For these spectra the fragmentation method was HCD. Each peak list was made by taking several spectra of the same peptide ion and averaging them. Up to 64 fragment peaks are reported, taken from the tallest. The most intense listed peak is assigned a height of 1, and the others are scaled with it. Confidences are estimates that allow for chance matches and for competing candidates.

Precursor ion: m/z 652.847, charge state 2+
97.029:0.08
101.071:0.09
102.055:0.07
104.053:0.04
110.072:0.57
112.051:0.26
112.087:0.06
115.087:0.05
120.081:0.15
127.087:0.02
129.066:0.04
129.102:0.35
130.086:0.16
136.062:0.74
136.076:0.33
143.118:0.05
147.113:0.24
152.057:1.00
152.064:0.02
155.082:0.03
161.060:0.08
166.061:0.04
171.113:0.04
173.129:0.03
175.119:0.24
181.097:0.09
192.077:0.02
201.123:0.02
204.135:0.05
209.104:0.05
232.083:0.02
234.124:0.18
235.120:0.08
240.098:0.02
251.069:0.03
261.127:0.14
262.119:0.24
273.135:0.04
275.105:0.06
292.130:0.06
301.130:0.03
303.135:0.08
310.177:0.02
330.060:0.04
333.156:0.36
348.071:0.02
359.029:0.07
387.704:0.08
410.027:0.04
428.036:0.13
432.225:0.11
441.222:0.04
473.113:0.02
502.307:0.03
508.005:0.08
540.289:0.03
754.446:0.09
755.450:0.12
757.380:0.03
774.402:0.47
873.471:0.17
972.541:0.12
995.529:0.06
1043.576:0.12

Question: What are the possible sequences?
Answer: NFAVVPHVHER - very high, 99%

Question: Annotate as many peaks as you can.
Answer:
  110.072 immonium H
  774.402 y6
  333.156 b3
  262.119 b2
  175.119 y1
  234.124 a2
  873.471 y7
  120.081 immonium F
  972.541 y8
  1043.576 y9
  432.225 b4
  387.704 y6++
  102.055 immonium E
  112.087 immonium R-NH3
  441.222 y3
  540.289 y4
  757.380 y6-NH3